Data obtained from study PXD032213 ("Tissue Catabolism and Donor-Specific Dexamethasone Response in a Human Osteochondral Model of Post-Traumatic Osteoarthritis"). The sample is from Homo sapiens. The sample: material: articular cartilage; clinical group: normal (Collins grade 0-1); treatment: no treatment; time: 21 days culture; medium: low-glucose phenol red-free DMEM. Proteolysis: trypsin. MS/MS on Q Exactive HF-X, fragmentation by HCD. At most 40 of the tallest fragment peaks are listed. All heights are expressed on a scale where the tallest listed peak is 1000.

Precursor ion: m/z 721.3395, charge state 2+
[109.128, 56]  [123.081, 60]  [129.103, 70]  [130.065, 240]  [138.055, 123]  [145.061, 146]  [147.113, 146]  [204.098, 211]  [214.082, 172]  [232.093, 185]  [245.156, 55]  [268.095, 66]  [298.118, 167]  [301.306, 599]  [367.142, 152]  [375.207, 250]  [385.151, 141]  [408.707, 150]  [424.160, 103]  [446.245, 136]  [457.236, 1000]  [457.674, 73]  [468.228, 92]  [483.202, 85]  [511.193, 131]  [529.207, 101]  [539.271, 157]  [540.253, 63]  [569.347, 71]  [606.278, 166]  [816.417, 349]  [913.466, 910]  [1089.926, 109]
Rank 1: (-17.03)-QWSGSPPIC(+57.02)APMK
P(correct): 0.99
Modifications: cyclisation to pyroglutamate on the N-terminus and carbamidomethylation on C9 | Formula: C64H96N16O18S2 | Mass error: +7.9 ppm | Explained intensity: 70% | Bond coverage: 8 of 12 | Order not shown by the fragments: Q1-W2, G4-S5, P7-I8, P11-M12
Annotated peaks: {"129.103": "y1-H2O", "145.061": "SG internal", "147.113": "y1", "214.082": "SGS-H2O internal", "232.093": "SGS internal", "298.118": "b2", "367.142": "b3-H2O", "375.207": "y3", "385.151": "b3", "408.707": "y7^2", "424.160": "b4-H2O", "446.245": "y4", "457.236": "y8^2", "468.228": "PPIC(+57.02) internal", "511.193": "b5-H2O", "529.207": "b5", "606.278": "y5", "816.417": "y7", "913.466": "y8"}